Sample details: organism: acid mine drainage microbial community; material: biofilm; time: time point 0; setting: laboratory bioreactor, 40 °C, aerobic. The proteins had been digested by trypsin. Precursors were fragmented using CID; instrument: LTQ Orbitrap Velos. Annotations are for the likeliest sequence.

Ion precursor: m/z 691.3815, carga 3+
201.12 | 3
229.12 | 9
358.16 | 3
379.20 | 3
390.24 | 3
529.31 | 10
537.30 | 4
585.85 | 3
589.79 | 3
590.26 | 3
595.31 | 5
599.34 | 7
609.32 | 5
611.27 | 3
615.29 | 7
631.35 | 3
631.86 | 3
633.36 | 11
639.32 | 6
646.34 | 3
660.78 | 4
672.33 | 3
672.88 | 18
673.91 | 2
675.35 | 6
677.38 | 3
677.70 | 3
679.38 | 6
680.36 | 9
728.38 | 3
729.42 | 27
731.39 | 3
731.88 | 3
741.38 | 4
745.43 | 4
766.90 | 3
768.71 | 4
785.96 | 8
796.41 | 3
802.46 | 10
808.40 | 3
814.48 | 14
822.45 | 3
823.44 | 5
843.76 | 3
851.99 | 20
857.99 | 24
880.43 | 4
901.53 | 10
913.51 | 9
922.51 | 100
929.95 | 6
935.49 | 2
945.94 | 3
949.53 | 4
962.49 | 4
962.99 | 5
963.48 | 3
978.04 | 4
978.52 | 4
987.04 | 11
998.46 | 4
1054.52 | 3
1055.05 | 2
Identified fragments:
ion	m/z
a2+	201.12
b2+	229.12
b3+	358.16
y10++	599.34
b6+	615.29
y11++	672.88
b7+	728.38
y12++	729.42
y13++	785.96
y14++	814.48
y15++	857.99
y16-H2O++	913.51
y16++	922.51
y17-H2O++	978.04
y17-NH3++	978.52
y17++	987.04
Candidate: VEESGILFIDEIDKVIPR 90%
Elemental formula: C94H154N22O30 | Precursor mass error: +1.2 ppm | Explained intensity: 54% | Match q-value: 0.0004 | Observed mass: 2071.123 Da | Residues the ladder does not order: I9-R18